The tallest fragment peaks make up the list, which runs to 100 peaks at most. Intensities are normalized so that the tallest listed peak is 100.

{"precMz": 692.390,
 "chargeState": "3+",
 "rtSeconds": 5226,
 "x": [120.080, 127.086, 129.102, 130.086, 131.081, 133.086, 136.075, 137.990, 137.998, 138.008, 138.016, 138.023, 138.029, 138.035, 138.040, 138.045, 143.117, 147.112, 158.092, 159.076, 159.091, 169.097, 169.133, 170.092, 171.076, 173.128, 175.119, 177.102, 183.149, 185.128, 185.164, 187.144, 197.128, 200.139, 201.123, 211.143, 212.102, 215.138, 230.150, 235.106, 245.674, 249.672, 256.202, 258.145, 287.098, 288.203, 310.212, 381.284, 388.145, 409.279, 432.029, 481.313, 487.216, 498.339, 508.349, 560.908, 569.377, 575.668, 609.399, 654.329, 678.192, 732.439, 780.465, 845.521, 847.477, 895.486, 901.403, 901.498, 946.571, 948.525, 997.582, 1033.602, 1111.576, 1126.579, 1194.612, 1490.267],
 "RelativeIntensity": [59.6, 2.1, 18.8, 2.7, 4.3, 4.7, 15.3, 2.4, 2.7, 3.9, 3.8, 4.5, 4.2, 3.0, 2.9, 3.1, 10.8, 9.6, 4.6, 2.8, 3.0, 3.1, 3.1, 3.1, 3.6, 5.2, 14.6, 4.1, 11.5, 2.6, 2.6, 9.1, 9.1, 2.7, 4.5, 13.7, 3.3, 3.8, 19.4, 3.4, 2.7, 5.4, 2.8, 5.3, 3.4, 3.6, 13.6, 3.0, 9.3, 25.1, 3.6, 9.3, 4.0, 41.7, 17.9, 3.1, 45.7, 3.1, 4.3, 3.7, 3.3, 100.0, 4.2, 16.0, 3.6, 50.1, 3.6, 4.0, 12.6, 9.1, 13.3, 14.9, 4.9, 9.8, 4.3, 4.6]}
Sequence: VPIVVTGNDFSTLYAPLIR (prob. 99%)
Chemical formula: C97H155N23O27 | Backbone bonds with an ion: 15 of 18 | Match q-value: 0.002 | Precursor neutral mass: 2074.148 Da | Order not fixed by the main ion series: V1-P2, G7-N8, P16-L17
Fragment ions: {"175.119": "y1", "288.203": "y2", "498.339": "y4", "249.672": "y4²⁺", "569.377": "y5", "732.439": "y6", "845.521": "y7", "946.571": "y8", "1033.602": "y9", "197.128": "b2", "310.212": "b3", "409.279": "b4", "508.349": "b5", "609.399": "b6", "780.465": "b8", "895.486": "b9", "158.092": "y1-NH3", "481.313": "y4-NH3", "1111.576": "b11-H2O", "169.133": "a2", "381.284": "a4", "131.081": "internal-TG-CO", "159.076": "internal-TG", "169.097": "internal-AP", "173.128": "internal-VT-CO", "183.149": "internal-PI-CO", "187.144": "internal-TL-CO", "201.123": "internal-VT", "211.143": "internal-PI", "215.138": "internal-TL", "235.106": "internal-FS", "258.145": "internal-VTG", "287.098": "internal-GND", "388.145": "internal-TGND", "120.080": "imm(F)", "136.075": "imm(Y)"}

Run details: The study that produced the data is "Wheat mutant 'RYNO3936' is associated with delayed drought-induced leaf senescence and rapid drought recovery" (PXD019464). In terms of species, the sample is from Triticum aestivum. Proteolysis was carried out with trypsin. Spectra were acquired on Orbitrap Fusion.